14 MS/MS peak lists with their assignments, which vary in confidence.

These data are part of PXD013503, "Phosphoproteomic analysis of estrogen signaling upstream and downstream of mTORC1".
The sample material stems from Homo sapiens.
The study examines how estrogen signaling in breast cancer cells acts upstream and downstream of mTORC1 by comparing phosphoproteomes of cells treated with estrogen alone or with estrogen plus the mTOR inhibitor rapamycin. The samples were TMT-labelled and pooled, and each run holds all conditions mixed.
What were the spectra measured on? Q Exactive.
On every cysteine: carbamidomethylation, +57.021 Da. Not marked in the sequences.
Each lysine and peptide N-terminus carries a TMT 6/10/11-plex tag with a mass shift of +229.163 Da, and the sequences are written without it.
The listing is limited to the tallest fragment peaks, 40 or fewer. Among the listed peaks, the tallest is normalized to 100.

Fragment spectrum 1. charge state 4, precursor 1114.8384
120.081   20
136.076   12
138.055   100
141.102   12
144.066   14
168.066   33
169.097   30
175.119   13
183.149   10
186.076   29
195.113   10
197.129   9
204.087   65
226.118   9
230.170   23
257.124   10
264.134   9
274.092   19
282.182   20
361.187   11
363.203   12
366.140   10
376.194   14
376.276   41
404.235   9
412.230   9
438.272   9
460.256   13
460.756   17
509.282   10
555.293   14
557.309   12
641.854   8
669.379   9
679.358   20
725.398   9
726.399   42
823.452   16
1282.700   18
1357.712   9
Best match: unknown

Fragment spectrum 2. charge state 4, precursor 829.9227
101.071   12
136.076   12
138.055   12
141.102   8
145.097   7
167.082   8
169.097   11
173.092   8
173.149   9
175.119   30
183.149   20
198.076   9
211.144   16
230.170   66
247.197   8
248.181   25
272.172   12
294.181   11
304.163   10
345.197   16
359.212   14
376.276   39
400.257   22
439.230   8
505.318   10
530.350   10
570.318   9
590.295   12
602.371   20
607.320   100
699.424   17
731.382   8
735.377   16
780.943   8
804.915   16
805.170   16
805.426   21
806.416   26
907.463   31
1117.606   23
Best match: none found

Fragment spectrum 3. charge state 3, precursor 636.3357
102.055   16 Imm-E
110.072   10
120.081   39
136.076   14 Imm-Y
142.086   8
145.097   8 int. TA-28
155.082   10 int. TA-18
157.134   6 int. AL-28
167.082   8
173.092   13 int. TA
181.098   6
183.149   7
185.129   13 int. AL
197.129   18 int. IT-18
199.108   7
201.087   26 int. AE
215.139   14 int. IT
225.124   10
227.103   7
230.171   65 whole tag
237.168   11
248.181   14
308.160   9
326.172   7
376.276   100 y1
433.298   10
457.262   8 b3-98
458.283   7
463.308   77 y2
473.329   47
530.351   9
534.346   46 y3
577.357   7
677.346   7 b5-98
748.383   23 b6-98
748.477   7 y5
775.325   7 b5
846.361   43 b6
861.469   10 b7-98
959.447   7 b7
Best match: TGS[Phospho]YGALAEITASK
Confidence: 0.90
Could also be: T[Phospho]GSYGALAEITASK [0.10]

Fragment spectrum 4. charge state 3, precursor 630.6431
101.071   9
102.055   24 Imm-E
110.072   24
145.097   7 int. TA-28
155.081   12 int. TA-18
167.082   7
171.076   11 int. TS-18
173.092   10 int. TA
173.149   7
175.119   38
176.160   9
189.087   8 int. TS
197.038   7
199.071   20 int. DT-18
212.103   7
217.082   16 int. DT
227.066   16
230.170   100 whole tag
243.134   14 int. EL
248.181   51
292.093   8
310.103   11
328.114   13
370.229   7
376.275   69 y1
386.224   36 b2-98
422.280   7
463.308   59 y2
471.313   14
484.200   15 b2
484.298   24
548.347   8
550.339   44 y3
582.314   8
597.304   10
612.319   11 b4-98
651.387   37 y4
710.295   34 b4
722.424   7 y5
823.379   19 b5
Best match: SS[Phospho]PELEDTATSSK
Confidence: 0.85
Could also be: S[Phospho]SPELEDTATSSK [0.15]

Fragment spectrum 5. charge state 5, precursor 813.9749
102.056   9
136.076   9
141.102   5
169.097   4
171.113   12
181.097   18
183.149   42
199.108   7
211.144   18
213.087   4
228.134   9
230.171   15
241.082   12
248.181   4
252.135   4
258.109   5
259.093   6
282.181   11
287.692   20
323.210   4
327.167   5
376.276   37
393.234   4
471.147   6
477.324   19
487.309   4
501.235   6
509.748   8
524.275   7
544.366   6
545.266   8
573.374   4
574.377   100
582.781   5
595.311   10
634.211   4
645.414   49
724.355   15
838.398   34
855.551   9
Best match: unassigned

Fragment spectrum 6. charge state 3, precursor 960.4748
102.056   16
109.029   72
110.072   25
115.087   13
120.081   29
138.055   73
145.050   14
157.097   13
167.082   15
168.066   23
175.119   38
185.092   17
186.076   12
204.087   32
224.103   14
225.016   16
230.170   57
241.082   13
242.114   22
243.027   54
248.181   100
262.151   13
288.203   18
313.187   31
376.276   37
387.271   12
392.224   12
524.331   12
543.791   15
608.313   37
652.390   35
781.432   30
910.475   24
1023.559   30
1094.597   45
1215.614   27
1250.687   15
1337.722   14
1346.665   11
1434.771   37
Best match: unassigned

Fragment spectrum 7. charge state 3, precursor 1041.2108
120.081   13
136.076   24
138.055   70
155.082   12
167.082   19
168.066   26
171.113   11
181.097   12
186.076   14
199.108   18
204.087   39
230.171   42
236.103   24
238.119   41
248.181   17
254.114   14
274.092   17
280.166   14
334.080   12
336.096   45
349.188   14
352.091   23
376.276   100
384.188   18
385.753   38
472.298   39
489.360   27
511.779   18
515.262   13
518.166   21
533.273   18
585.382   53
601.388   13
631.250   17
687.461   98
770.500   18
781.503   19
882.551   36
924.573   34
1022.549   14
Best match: unknown

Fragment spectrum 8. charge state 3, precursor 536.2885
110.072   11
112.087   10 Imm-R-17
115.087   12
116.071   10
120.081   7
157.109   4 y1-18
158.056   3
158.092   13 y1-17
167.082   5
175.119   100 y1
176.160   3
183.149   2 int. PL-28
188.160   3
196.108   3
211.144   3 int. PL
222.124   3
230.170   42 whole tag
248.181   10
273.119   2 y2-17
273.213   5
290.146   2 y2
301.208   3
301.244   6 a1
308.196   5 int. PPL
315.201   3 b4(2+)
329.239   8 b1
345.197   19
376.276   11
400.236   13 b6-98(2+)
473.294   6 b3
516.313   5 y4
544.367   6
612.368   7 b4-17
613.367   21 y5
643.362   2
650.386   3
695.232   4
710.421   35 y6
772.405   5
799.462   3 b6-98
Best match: VSGRTS[Phospho]PPLLDR
Confidence: 0.90
Could also be: VSGRT[Phospho]SPPLLDR [0.10]

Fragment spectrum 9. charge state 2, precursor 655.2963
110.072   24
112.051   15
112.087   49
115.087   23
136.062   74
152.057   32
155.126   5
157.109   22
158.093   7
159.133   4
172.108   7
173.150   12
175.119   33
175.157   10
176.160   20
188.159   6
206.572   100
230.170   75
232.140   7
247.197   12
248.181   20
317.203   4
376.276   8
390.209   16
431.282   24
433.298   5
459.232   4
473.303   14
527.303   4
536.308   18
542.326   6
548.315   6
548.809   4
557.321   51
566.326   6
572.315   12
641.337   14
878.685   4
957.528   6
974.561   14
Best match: no reliable match

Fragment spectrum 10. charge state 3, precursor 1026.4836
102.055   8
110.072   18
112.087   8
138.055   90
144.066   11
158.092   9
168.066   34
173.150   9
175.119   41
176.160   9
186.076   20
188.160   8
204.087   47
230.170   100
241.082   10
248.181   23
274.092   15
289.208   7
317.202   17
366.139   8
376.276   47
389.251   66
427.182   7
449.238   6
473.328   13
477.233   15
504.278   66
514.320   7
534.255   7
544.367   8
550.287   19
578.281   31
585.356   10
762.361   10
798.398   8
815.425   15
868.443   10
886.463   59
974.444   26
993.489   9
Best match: not identified

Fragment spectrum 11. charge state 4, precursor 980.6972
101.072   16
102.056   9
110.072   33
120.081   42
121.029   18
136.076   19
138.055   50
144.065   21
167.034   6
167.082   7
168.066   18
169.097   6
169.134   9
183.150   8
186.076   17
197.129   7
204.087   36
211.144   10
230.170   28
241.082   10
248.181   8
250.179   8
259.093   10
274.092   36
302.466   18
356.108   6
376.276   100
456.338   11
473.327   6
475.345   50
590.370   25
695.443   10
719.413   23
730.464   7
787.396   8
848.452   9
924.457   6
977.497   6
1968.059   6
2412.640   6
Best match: unknown

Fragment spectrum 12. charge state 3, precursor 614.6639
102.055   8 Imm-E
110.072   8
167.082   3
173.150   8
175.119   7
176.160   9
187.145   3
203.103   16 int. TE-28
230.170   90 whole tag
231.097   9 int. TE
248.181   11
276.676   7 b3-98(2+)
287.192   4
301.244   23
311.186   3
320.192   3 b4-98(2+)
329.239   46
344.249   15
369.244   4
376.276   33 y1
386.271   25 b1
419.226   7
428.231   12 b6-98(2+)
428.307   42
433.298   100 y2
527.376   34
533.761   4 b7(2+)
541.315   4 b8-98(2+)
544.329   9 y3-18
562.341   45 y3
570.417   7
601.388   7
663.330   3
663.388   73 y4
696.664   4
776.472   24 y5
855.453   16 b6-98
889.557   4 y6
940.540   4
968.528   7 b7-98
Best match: RPS[Phospho]SSEIITEGK
Confidence: 0.85
Could also be: RPSS[Phospho]SEIITEGK [0.15]

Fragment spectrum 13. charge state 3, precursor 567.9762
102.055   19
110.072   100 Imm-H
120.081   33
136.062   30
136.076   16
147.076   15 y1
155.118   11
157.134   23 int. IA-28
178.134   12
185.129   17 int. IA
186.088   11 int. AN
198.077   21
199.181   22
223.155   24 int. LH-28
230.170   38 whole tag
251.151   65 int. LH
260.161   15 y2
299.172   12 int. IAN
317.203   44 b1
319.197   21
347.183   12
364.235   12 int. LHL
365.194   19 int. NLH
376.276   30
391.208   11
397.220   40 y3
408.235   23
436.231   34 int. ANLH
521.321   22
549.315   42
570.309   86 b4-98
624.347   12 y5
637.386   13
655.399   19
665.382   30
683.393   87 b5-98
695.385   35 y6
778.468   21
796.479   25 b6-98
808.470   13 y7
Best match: SPSS[Phospho]LLIANLHLQ
Confidence: 0.70
Could also be: SPS[Phospho]SLLIANLHLQ [0.30]

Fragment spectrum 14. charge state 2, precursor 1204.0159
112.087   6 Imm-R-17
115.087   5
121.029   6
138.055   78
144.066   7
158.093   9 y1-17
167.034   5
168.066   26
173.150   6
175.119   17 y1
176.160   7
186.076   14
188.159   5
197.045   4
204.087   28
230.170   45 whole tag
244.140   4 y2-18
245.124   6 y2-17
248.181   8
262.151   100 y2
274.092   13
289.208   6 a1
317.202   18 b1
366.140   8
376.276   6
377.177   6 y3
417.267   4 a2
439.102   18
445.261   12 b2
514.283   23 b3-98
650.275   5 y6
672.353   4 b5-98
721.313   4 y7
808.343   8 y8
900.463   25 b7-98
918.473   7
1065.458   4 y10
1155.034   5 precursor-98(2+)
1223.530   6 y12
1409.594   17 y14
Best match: SQS[Phospho]GTLDGESAAWSASGEDSR
Confidence: 0.80
Could also be: SQSGT[Phospho]LDGESAAWSASGEDSR [0.15]